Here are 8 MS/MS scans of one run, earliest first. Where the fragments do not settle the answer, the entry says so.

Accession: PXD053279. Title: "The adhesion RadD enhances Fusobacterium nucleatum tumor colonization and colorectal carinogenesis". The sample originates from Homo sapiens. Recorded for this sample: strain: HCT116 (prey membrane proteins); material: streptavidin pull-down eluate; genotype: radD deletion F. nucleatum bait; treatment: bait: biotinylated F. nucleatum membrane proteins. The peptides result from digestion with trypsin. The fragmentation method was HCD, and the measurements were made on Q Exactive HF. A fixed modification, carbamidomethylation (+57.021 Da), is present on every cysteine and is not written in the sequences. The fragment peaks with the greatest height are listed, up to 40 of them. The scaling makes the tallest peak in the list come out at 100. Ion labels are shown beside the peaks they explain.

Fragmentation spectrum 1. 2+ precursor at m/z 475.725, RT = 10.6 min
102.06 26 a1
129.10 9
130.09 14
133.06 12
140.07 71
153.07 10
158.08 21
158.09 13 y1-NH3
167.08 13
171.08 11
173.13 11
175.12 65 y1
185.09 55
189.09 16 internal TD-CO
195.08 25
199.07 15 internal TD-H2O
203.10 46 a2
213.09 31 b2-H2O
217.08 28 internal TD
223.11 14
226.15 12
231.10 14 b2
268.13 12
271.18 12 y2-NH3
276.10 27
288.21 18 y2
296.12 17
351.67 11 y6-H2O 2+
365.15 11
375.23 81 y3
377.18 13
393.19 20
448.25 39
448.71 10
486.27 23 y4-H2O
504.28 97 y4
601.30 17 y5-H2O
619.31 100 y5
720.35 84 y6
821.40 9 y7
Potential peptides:
#1 ETTDESLR (very high, 99%)
Matched intensity: 62%
Bonds covered: 7 of 7
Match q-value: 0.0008
Observed mass: 949.435 Da
Order not fixed by the main ion series: none

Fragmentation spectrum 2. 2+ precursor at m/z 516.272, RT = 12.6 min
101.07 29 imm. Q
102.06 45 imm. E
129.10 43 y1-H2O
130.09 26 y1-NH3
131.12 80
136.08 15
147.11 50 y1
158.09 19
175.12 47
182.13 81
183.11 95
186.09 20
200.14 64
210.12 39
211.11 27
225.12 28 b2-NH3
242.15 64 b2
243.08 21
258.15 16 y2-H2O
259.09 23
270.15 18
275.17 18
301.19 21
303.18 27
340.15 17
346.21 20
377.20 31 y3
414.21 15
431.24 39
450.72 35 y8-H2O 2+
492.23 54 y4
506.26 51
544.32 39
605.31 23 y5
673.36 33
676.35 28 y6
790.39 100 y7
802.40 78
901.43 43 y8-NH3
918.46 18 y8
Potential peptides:
#1 IQNAIDTEK (very high, 99%)
Matched intensity: 41%
Bonds covered: 7 of 8
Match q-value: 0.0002
Organism: Homo sapiens
Observed mass: 1030.529 Da
Order not fixed by the main ion series: T7-E8

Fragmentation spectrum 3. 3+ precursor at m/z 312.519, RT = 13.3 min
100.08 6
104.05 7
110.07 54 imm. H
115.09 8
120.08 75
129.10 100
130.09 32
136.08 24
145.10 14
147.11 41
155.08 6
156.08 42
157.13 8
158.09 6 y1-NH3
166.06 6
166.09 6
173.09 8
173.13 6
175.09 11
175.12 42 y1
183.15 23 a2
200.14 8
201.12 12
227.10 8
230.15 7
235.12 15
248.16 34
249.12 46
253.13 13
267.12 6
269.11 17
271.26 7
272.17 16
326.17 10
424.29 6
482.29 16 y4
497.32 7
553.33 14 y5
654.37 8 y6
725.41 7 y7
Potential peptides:
#1 PIATAGLHR (moderate, 80%)
Observed mass: 934.535 Da

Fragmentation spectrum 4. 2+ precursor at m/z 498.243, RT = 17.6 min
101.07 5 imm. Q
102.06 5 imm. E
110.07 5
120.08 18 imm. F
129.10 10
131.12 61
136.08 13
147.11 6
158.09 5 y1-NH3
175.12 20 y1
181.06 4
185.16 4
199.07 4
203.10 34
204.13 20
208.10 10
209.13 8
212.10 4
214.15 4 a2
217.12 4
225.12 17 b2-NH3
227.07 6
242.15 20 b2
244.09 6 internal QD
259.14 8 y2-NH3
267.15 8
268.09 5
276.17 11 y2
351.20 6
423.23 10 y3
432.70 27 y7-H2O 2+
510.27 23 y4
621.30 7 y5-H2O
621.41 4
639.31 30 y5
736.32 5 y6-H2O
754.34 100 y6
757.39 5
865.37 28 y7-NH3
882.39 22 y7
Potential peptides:
#1 LQDESFTR (very high, 99%)
Matched intensity: 63%
Bonds covered: 7 of 7
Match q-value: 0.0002
Organism: Homo sapiens
Observed mass: 994.471 Da
Order not fixed by the main ion series: none

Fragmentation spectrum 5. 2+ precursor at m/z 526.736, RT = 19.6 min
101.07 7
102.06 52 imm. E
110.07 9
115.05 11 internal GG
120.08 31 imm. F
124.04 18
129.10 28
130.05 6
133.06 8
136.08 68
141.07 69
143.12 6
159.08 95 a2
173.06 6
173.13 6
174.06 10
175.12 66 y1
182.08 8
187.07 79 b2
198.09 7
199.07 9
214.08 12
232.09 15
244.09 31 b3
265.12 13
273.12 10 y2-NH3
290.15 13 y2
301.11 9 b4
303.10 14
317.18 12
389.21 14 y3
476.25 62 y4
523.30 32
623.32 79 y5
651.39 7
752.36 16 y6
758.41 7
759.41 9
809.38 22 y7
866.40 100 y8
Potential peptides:
#1 GEGGEFSVDR (very high, 99%)
Matched intensity: 64%
Bonds covered: 8 of 9
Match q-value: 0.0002
Organism: Homo sapiens
Observed mass: 1051.457 Da
Order not fixed by the main ion series: G1-E2

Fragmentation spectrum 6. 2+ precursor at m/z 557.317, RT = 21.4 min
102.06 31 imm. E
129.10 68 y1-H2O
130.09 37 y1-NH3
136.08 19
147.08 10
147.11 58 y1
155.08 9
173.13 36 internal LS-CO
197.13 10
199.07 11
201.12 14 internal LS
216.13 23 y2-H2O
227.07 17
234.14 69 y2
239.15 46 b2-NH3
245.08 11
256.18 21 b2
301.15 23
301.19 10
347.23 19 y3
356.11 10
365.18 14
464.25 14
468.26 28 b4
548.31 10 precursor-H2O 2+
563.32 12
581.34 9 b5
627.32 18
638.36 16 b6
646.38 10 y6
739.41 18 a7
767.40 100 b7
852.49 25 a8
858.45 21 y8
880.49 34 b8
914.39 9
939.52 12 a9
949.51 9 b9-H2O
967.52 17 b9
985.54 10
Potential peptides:
#1 VRPDLGELSK (very high, 99%)
Matched intensity: 78%
Bonds covered: 7 of 9
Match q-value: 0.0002
Organism: Homo sapiens
Observed mass: 1112.619 Da
Order not fixed by the main ion series: V1-R2, P3-D4

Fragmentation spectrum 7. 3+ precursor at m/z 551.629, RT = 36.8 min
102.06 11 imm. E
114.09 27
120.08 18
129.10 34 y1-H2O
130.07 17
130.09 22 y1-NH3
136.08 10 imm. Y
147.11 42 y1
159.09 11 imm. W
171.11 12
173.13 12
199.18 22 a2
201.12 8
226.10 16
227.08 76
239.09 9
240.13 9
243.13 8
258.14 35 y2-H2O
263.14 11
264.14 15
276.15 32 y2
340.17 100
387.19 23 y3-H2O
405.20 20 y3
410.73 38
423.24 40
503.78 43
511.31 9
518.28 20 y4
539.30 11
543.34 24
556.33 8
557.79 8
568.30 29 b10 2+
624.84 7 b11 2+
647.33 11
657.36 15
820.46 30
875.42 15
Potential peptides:
#1 LLGWYMVKSGLEEK (high, 85%)
Matched intensity: 35%
Bonds covered: 4 of 13
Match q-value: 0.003
Organism: Homo sapiens
Observed mass: 1651.865 Da
Order not fixed by the main ion series: L1-G10

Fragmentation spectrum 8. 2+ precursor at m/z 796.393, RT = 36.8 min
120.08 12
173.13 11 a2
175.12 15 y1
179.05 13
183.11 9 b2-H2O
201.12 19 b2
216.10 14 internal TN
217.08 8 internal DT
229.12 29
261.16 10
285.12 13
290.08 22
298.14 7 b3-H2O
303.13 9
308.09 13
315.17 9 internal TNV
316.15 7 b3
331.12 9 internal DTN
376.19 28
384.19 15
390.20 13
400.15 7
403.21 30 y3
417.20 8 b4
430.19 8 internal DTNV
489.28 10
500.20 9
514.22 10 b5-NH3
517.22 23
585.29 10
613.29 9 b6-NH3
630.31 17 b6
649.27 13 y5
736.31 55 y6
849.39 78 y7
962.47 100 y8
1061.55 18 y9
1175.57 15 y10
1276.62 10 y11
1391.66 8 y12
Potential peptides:
#1 ISDTNVILSMDNNR (very high, 99%)
Matched intensity: 68%
Bonds covered: 10 of 13
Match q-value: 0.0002
Organism: Homo sapiens
Observed mass: 1590.771 Da
Order not fixed by the main ion series: I1-S2, M10-D11